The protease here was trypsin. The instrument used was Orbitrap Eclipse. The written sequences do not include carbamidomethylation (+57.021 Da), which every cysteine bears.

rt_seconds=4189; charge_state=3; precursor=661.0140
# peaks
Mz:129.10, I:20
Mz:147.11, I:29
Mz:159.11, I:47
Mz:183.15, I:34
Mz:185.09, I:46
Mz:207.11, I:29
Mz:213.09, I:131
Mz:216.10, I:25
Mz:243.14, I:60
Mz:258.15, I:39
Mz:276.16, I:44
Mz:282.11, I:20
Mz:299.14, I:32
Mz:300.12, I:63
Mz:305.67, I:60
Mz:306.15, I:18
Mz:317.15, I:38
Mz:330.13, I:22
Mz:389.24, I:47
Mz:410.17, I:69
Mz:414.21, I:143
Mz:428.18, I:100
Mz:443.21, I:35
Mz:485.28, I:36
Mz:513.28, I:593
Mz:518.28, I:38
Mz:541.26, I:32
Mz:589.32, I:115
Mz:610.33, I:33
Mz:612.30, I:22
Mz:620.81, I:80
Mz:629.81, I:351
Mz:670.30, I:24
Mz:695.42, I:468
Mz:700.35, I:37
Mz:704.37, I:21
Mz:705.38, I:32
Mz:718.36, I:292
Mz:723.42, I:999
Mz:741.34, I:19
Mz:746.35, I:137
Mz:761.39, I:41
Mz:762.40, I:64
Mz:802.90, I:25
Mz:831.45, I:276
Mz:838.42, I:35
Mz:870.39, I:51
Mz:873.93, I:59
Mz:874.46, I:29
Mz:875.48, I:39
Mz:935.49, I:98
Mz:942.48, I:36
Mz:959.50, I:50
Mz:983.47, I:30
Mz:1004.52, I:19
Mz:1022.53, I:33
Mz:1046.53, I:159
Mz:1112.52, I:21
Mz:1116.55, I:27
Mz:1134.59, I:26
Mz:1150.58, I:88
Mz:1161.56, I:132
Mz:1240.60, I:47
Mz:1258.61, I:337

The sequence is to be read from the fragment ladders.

Precursor at m/z 661.0140 and 3+, hence neutral mass 1980.020 Da.

y series, C-terminal residue first, counted from water plus a proton (19.018):
y1 147.11: +128.09 = K
y2 276.16: +129.05 = E
y3 389.24: +113.08 = L/I
y4 518.28: +129.04 = E
y5 589.32: +71.04 = A
y6 718.36: +129.04 = E
y7 831.45: +113.09 = L/I
y8 959.50: +128.05 = Q
y9 1046.53: +87.03 = S
y10 1161.56: +115.03 = D
y11 1258.61: +97.05 = P
Last y ion to MH+: 722.42 = an unread stretch

b ions: N-terminus first, starting mass one proton (1.007):
b(n) 414.21: +413.20 = an unread stretch
b(n) 513.28: +99.07 = V
b(n) 610.33: +97.05 = P
b(n) 723.42: +113.09 = L/I
b(n) 935.49: +212.07 = a gap, perhaps D + P
b(n) 1022.53: +87.04 = S
b(n) 1150.58: +128.05 = Q

That gives <413.20>VPLPDSQLEAELEK; these steps do not settle the rest. Leu and Ile weigh the same, so both are written L.

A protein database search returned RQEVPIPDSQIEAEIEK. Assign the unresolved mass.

The gap of 413.20 is RQE, calculated 413.202.
Whole peptide: calculated 1980.016 Da, measured 1980.020.

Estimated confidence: very strong
Annotation: 129.10 -> y1-H2O | 147.11 -> y1 | 185.09 -> internal PD-CO | 213.09 -> internal PD | 216.10 -> internal SQ | 258.15 -> y2-H2O | 276.16 -> y2 | 282.11 -> internal PDS-H2O | 300.12 -> internal PDS | 305.67 -> b5++ | 330.13 -> internal EAE | 389.24 -> y3 | 414.21 -> b3 | 428.18 -> internal PDSQ | 443.21 -> internal IEAE | 485.28 -> a4 | 513.28 -> b4 | 518.28 -> y4 | 541.26 -> internal PDSQI | 589.32 -> y5 | 610.33 -> b5 | 620.81 -> y11-H2O++ | 629.81 -> y11++ | 670.30 -> internal PDSQIE | 695.42 -> a6 | 700.35 -> y6-H2O | 718.36 -> y6 | 723.42 -> b6 | 831.45 -> y7 | 935.49 -> b8 | 942.48 -> y8-NH3 | 959.50 -> y8 | 1004.52 -> b9-H2O | 1022.53 -> b9 | 1046.53 -> y9 | 1150.58 -> b10 | 1161.56 -> y10 | 1240.60 -> y11-H2O | 1258.61 -> y11